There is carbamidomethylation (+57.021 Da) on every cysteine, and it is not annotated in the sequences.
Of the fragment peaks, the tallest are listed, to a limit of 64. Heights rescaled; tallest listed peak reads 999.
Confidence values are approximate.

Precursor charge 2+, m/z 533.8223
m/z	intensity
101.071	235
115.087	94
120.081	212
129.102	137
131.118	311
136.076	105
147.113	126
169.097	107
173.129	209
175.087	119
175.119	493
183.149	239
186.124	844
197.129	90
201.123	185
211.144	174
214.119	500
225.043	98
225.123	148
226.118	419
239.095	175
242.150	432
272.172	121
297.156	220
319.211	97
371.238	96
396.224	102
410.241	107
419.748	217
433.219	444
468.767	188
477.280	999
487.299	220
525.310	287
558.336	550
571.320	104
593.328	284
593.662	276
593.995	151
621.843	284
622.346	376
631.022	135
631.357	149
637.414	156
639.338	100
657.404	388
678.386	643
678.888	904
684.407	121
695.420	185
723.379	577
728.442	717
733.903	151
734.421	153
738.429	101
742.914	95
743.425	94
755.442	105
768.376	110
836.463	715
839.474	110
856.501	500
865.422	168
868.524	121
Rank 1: LPQAVAALQR (near certain)
Modifications: none
Molecular formula: C47H83N15O13
Calculated mass: 1065.6295 Da
Share of listed intensity explained: 35%
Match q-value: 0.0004
Protein's organism: Burkholderia thailandensis
Order taken from the database: A7-Q9
Assignments:
101.071 imm(Q)
175.119 y1+
183.149 a2+
211.144 b2+
242.150 internal-AVA
297.156 internal-PQA
396.224 internal-PQAV
410.241 b4+
468.767 y9-NH3++
477.280 y9++
487.299 y4+
525.310 precursor-NH3++
558.336 y5+
657.404 y6+
728.442 y7+
839.474 y8-NH3+
856.501 y8+

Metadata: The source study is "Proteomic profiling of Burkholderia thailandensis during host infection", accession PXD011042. The study covers Homo sapiens and Burkholderia thailandensis. The study applies BONCAT labelling (azidonorleucine incorporated through an engineered methionyl-tRNA synthetase, then biotin click chemistry and streptavidin enrichment) to Burkholderia thailandensis. It profiles the bacterial proteome during infection of A549 human lung epithelial cells and compares it with bacterial monoculture in LB. Input lysates and enriched eluates were analysed, with three biological replicates per condition for the quantitative comparison. Click reaction with biotin-alkyne and streptavidin enrichment; short SDS-PAGE lane cut into 10 bands, in-gel trypsin digestion; nanoLC C18 coupled to Q Exactive, data-dependent top-15, label-free spectral counting. Conditions of this sample: extract: total lysate (input); fraction: gel band 10. The digestion used trypsin. Instrument used: Q Exactive.